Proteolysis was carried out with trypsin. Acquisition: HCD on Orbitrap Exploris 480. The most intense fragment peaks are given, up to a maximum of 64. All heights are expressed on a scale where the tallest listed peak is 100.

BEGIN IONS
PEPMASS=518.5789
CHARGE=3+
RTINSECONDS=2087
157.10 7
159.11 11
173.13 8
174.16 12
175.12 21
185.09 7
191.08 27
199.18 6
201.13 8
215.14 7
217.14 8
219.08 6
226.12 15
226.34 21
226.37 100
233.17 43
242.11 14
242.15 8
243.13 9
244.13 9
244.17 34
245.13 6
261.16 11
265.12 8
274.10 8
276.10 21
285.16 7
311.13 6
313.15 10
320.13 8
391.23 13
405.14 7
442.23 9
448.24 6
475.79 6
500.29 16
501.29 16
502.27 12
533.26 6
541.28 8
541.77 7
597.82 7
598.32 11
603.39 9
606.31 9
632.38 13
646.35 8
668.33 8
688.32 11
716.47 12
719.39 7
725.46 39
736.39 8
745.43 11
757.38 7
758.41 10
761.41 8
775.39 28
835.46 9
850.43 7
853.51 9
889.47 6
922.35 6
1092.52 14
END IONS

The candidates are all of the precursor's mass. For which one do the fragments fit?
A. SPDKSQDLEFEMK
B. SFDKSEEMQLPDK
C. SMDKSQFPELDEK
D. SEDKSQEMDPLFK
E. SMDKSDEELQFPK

E

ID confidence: secure, 99%
Annotated peaks:
244.17: y2
191.08: a2
501.29: y4-H2O
1092.52: y9
632.38: y5
391.23: y3
502.27: y4-NH3
761.41: y6
668.33: y11^2
922.35: b8
219.08: b2